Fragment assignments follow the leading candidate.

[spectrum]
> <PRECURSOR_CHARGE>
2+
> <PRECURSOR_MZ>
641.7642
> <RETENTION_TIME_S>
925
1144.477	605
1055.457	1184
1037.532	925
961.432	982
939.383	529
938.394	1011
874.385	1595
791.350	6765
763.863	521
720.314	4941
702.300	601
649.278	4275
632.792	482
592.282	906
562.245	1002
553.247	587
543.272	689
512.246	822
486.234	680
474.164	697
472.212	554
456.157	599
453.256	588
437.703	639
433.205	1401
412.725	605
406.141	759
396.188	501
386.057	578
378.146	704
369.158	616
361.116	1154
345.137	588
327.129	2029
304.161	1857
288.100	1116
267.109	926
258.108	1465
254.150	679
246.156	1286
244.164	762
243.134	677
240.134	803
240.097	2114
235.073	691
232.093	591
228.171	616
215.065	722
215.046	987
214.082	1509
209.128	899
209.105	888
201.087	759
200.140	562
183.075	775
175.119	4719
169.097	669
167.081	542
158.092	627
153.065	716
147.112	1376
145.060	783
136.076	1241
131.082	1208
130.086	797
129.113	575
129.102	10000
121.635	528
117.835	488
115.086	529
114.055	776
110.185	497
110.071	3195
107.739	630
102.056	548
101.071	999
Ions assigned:
mz,ion
175.119,y1 +R
304.161,y2 +E
433.205,y3 +E
562.245,y4 +E
649.278,y5 +S
720.314,y6 +A
791.350,y7 +A
938.394,y8 +M(ox)
114.055,b1 +(ac)-A
201.087,b2 +S
258.108,b3 +G
345.137,b4 +S
158.092,y1-NH3
702.300,y6-H2O
874.385,y8-CH4SO
183.075,b2-H2O
240.097,b3-H2O
327.129,b4-H2O
474.164,b5-H2O
214.082,int(SGS-H2O)
232.093,int(SGS)
102.056,Imm-E
129.113,Imm-R
Possible peptides:
1) (ac)-ASGSM(ox)AASEEER [0.99]
Modified residues: acetylation on the N-terminus and oxidation on M5 | Molecular formula: C48H79N15O24S | Calculated mass: 1281.5143 Da | Matched intensity: 44% | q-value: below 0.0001 | Measured neutral mass: 1281.514 Da | Order taken from the database: none

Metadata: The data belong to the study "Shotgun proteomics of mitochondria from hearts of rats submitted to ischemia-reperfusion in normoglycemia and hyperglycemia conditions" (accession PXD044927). The sample was sourced from Rattus norvegicus. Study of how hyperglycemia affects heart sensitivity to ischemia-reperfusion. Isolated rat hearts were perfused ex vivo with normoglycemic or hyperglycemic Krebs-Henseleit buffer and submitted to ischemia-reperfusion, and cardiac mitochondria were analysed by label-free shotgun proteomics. The digest was prepared with trypsin. Instrument of acquisition: Q Exactive HF.